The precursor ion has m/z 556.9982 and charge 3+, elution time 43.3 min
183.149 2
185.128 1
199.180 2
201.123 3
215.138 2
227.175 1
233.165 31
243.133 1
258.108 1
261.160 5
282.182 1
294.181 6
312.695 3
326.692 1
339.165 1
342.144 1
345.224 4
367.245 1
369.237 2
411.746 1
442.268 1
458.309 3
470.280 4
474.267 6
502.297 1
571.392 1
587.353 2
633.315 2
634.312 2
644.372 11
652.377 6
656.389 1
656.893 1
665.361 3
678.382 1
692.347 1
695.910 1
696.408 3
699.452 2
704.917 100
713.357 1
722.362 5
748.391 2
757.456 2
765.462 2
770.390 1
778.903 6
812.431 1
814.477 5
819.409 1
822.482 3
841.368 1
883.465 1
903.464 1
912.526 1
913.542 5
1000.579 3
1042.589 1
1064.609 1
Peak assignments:
ion	m/z
y13++	704.917
a2	233.165
y6	644.372
y4	474.267
y5++	294.181
internal-PLREGV	652.377
b2	261.160
y9	913.542
y13+++	470.280
y3	345.224
y13-NH3++	696.408
y7	757.456
y5	587.353
internal-LE-CO	215.138
y13-H2O++	695.910
y12++ isotope	656.893
y12++	656.389
y10	1042.589
b8	912.526
internal-PLR	367.245
internal-LE	243.133
Best hit: FIPLREGVLGLEAVR (confidence 0.98)
Modifications: none
Chemical formula: C77H129N21O20
Bond coverage: 9 of 14
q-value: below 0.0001
Protein match: Trafficking protein particle complex II-specific subunit 65 IgD3 domain-containing protein (CTHT_0059970, G0SEW8)
Residues: 613-627
Species: Chaetomium thermophilum
Neutral mass: 1667.973 Da
Order taken from the database: F1-I2, L4-R5, G7-V8, A13-R15

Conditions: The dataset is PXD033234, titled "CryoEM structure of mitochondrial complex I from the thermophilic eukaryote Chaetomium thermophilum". The sample was obtained from Thermochaetoides thermophila. Mitochondrial complex I was purified from the thermophilic fungus Chaetomium thermophilum for a cryo-EM structure study. A single proteomic run checks the protein composition of the purified complex. Sample conditions: material: purified mitochondrial complex I. The digestion used trypsin. Fragmentation: HCD; instrument: Orbitrap Fusion Lumos.